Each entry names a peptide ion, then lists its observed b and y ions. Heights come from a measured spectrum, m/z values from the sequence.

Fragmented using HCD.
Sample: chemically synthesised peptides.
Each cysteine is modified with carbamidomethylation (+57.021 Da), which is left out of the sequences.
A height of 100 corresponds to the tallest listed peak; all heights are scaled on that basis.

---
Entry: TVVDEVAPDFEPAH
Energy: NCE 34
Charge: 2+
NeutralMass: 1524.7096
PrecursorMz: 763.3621
productMz: [156.077, 201.123, 227.114, 300.192, 324.167, 406.682, 415.219, 453.209, 544.261, 600.278, 715.305, 812.357, 883.394, 982.463, 1111.505, 1226.532, 1325.601]
i: [44, 60, 10, 6, 100, 3, 6, 5, 5, 8, 3, 26, 14, 3, 2, 4, 3]
ion: ["y1", "b2", "y2", "b3", "y3", "y7++", "b4", "y4", "b5", "y5", "y6", "y7", "y8", "y9", "y10", "y11", "y12"]

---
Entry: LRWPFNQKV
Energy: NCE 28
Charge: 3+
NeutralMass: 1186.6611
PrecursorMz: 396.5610
productMz: [118.086, 228.640, 246.181, 270.192, 277.166, 318.179, 350.700, 366.706, 374.240, 407.722, 456.272, 488.283, 537.796, 553.325, 635.351, 700.393, 732.404, 814.436]
i: [14, 17, 36, 55, 10, 6, 2, 4, 90, 6, 100, 56, 7, 3, 25, 14, 100, 10]
ion: ["y1", "b3++", "y2", "b2", "b4++", "y5++", "b5++", "y6++", "y3", "b6++", "b3", "y4", "y8++", "b4", "y5", "b5", "y6", "b6"]

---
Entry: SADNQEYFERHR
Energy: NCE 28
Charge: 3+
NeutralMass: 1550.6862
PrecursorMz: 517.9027
productMz: [159.076, 175.119, 274.103, 372.699, 388.146, 454.230, 518.752, 582.781, 639.802, 689.295, 697.316, 732.834]
i: [17, 3, 4, 2, 1, 7, 11, 11, 28, 9, 100, 11]
ion: ["b2", "y1", "b3", "y5++", "b4", "y6++", "y7++", "y8++", "y9++", "b11++", "y10++", "y11++"]

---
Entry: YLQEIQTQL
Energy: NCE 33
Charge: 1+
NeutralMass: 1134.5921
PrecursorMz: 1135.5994
productMz: [260.160, 277.155, 361.208, 405.213, 534.256, 647.340, 775.398, 876.446]
i: [11, 30, 9, 77, 100, 21, 5, 4]
ion: ["y2", "b2", "y3", "b3", "b4", "b5", "b6", "b7"]

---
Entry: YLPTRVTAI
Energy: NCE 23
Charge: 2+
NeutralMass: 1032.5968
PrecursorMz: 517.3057
productMz: [132.102, 203.139, 277.155, 379.232, 435.774, 451.758, 660.404, 757.457, 831.472, 902.509]
i: [2, 2, 28, 100, 2, 1, 1, 71, 2, 2]
ion: ["y1", "y2", "b2", "y7++", "y8++", "b8++", "y6", "y7", "b7", "b8"]